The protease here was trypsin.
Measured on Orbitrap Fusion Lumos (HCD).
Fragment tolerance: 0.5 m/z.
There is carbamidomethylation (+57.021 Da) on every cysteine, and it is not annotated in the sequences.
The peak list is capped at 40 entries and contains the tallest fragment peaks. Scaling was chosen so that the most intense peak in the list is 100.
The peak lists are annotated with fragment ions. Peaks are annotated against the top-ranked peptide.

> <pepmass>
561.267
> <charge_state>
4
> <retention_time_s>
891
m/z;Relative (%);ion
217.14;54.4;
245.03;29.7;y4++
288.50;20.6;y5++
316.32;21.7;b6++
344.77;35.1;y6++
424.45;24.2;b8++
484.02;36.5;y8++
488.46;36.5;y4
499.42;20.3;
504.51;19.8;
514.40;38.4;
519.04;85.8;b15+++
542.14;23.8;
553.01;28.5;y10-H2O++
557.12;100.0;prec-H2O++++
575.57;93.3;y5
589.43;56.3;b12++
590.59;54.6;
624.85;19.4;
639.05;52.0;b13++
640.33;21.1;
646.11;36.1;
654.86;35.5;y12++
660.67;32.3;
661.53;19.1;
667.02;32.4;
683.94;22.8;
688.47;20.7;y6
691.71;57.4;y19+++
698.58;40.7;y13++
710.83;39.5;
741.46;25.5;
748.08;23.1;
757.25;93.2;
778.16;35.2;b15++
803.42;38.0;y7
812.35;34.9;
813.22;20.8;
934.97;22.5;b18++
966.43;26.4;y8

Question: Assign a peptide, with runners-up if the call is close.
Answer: GIHGEHSESEGGVYDISNKAR [99%]

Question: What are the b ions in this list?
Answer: b6, b8, b12, b13, b15 and b18.

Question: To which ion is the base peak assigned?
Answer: The peak at m/z 557.12 is assigned to prec-H2O++++, which represents the whole peptide after loss of water.

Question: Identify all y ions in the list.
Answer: y4, y5, y6, y7, y8, y12, y13 and y19.

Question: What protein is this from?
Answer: Probable arginine kinase F46H5.3 (F46H5.3, Q10454), residues 350 to 370.